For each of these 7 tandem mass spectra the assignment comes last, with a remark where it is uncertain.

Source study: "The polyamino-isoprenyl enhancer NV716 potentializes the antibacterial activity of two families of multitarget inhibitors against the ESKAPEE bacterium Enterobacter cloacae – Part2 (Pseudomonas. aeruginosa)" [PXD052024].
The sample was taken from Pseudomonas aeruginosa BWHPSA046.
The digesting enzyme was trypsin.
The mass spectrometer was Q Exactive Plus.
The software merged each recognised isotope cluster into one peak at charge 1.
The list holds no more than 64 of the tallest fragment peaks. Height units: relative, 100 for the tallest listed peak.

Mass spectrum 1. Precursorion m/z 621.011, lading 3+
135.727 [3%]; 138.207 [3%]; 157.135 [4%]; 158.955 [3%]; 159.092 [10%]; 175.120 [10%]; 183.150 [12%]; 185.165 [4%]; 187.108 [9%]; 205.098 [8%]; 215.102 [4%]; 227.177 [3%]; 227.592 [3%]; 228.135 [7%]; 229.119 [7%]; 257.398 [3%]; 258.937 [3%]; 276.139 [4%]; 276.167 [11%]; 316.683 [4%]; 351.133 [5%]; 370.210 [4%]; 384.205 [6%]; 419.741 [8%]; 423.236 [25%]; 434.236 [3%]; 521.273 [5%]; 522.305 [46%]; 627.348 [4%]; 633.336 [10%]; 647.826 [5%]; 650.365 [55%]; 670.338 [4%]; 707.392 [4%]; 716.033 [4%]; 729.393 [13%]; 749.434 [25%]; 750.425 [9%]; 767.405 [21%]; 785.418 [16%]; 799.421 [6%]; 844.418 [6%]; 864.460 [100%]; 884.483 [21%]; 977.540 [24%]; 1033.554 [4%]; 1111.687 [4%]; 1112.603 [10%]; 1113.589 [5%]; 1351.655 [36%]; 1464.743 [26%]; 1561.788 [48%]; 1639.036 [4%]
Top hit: [Carbamyl]-VPTGTKGTVIDVQVFTR 0.50 or VPTGTK[Carbamyl]GTVIDVQVFTR 0.35
Localization is not certain.
Peak identities (first sequence): 175.120 = y1, 187.108 = DV-CO internal, 215.102 = DV internal, 228.135 = VQ internal, 229.119 = ID internal, 276.167 = y2, 316.683 = y5-H2O++, 384.205 = b8-H2O++, 423.236 = y3, 434.236 = b9-NH3++, 522.305 = y4, 627.348 = b6, 633.336 = y5-NH3, 650.365 = y5, 749.434 = y6, 767.405 = b8-H2O, 785.418 = b8, 864.460 = y7, 884.483 = b9, 977.540 = y8, 1112.603 = b11

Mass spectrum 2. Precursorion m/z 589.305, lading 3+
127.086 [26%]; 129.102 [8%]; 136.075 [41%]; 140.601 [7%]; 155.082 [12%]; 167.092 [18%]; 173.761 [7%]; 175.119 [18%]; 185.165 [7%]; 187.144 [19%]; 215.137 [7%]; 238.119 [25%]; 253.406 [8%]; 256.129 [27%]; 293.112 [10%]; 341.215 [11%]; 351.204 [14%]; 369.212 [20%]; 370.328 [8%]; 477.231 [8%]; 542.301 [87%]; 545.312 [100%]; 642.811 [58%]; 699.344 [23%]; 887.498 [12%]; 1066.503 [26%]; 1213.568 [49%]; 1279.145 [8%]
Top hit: GPTLIAFSNEH[Carbamidomethyl]PGAAAR 0.55 or GPTLIAFSNE[Carbamidomethyl]HPGAAAR 0.20
Localization is not certain.
Peak identities (first sequence): 127.086 = a2, 155.082 = b2, 175.119 = y1, 187.144 = TL-CO internal, 215.137 = TL internal, 238.119 = b3-H2O, 256.129 = b3, 341.215 = a4, 351.204 = b4-H2O, 369.212 = b4, 542.301 = y6, 642.811 = y12++, 699.344 = y13++, 1066.503 = y10, 1213.568 = y11

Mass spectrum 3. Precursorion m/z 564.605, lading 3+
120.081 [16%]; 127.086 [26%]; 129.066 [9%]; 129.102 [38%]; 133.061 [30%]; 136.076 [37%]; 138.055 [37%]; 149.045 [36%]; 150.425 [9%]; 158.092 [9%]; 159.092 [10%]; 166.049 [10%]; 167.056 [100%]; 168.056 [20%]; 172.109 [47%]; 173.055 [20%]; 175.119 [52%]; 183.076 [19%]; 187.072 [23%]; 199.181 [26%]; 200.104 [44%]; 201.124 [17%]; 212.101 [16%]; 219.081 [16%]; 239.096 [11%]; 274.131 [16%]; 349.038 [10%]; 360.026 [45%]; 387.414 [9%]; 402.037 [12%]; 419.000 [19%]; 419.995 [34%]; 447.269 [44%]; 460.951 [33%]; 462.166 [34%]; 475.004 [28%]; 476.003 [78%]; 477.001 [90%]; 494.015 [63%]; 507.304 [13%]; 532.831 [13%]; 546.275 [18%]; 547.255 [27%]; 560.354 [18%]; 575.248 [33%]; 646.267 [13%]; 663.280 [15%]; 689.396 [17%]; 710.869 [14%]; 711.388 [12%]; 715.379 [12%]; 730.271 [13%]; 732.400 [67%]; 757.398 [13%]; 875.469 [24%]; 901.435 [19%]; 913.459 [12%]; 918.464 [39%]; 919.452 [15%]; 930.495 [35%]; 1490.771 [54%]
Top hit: AM[Oxidation]QDIAQGEGDLTK[Carbamyl]R 0.90
Peak identities: 158.092 = y1-NH3, 175.119 = y1, 219.081 = b2, 447.269 = y3, 462.166 = b4, 547.255 = a5, 560.354 = y4, 575.248 = b5, 715.379 = y6-NH3, 732.400 = y6, 901.435 = y8-NH3, 918.464 = y8

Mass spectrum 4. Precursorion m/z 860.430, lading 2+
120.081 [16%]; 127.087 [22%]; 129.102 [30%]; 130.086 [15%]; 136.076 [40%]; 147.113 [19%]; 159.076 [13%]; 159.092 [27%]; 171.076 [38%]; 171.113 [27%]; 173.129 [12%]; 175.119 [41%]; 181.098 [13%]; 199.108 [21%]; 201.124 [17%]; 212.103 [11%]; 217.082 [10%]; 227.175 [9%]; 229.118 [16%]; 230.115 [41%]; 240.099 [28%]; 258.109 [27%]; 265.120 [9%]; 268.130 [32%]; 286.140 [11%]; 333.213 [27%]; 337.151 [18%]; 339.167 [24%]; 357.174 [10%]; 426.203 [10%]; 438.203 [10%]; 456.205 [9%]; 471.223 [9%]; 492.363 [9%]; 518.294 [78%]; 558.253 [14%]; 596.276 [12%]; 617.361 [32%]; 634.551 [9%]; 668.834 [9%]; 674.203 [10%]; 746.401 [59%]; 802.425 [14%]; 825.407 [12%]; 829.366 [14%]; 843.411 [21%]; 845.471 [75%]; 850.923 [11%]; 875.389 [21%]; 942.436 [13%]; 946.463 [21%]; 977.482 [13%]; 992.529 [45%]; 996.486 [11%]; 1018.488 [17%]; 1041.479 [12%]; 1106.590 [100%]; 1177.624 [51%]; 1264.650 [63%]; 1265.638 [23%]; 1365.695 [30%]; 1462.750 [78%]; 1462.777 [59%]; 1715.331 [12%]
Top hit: [Formyl]-AASPTSANFVEVGQSVK 0.80
Peak identities: 120.081 = imm F, 129.102 = y1-H2O, 130.086 = y1-NH3, 147.113 = y1, 159.076 = AS internal, 171.076 = b2, 171.113 = PT-CO internal, 181.098 = PT-H2O internal, 199.108 = PT internal, 201.124 = VE-CO internal, 229.118 = VE internal, 230.115 = a3, 240.099 = b3-H2O, 258.109 = b3, 268.130 = SPT-H2O internal, 286.140 = SPT internal, 333.213 = y3, 337.151 = b4-H2O, 357.174 = ASPT internal, 438.203 = b5-H2O, 456.205 = b5, 471.223 = PTSAN internal, 518.294 = y5, 596.276 = b7-H2O, 617.361 = y6, 746.401 = y7, 845.471 = y8, 875.389 = b9, 992.529 = y9, 1106.590 = y10, 1177.624 = y11, 1264.650 = y12, 1365.695 = y13, 1462.750 = y14

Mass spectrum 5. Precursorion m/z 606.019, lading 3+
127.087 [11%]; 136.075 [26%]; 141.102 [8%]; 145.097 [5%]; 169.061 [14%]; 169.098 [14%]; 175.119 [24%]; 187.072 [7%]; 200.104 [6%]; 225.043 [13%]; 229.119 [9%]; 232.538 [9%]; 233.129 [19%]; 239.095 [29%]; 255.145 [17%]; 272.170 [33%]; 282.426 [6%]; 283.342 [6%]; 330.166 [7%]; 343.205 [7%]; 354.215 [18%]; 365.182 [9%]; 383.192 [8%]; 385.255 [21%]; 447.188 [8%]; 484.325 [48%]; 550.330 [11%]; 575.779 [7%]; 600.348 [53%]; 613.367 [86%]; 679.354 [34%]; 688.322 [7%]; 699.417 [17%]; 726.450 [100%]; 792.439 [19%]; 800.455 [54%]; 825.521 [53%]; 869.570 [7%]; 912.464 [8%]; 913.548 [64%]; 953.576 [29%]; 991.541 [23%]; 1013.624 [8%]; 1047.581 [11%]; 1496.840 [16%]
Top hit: AHLGK[Carbamyl]ELAQVLEVLPR 0.85
Peak identities: 175.119 = y1, 200.104 = AQ internal, 229.119 = EV internal, 255.145 = y2-NH3, 272.170 = y2, 385.255 = y3, 484.325 = y4, 600.348 = p-NH3+++, 613.367 = y5, 679.354 = b6, 726.450 = y6, 792.439 = b7, 825.521 = y7, 953.576 = y8, 991.541 = b9

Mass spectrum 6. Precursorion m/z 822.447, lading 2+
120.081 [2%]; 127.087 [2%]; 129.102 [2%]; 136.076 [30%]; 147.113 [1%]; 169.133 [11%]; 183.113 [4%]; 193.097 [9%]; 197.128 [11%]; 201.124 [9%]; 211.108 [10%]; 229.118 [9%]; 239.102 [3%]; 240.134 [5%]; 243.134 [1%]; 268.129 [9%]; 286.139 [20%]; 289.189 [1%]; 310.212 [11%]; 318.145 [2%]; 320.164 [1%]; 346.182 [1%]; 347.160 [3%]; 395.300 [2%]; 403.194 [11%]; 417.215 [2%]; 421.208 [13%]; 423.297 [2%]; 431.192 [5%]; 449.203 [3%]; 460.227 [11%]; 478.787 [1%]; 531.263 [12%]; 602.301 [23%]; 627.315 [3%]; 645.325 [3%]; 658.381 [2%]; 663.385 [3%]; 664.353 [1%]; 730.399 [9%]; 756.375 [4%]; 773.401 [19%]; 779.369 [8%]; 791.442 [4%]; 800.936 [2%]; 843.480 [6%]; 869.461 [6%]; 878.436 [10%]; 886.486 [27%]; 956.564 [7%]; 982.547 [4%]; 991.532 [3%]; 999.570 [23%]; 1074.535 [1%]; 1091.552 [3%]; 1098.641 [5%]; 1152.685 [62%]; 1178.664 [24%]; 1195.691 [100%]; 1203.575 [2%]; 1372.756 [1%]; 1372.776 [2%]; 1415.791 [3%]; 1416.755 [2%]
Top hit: EVGYPVIIK[Carbamyl]AAGGGGGR 0.90
Peak identities: 136.076 = imm Y, 169.133 = PV-CO internal, 197.128 = PV internal, 201.124 = a2, 211.108 = b2-H2O, 229.118 = b2, 268.129 = b3-H2O, 286.139 = b3, 310.212 = PVI internal, 318.145 = GYP internal, 346.182 = y4, 417.215 = VGYP internal, 421.208 = a4, 423.297 = PVII internal, 431.192 = b4-H2O, 449.203 = b4, 460.227 = y6, 531.263 = y7, 602.301 = y8, 627.315 = b6-H2O, 645.325 = b6, 756.375 = y9-NH3, 773.401 = y9, 869.461 = y10-NH3, 886.486 = y10, 982.547 = y11-NH3, 999.570 = y11, 1098.641 = y12, 1178.664 = y13-NH3, 1195.691 = y13

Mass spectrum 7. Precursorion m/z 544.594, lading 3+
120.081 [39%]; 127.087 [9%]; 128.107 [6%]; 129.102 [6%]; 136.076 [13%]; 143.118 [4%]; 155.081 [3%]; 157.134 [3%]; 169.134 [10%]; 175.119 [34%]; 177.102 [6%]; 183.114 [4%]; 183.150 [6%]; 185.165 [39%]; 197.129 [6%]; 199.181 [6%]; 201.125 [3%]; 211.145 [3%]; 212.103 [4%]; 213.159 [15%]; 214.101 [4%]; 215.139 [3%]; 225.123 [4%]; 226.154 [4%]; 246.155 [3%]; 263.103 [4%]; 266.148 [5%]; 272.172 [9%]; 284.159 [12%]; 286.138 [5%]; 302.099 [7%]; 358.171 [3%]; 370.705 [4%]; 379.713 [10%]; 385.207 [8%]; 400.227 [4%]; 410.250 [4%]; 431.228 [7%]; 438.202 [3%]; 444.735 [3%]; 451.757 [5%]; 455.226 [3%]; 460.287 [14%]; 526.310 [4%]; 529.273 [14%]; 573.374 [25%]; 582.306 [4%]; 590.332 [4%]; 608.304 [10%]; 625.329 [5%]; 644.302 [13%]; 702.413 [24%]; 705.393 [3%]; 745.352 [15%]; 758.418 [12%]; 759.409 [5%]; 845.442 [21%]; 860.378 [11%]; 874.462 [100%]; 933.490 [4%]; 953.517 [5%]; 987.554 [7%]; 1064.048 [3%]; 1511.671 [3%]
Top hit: K[Carbamyl]GEPLGFDTDEQPR 0.55 or [Carbamyl]-KGEPLGFDTDEQPR 0.30
Localization is not certain.
Peak identities (first sequence): 120.081 = imm F, 175.119 = y1, 212.103 = b2-NH3, 272.172 = y2, 358.171 = b3, 400.227 = y3, 438.202 = b4-NH3, 455.226 = b4, 529.273 = y4, 608.304 = b6-NH3, 625.329 = b6, 644.302 = y5, 745.352 = y6, 860.378 = y7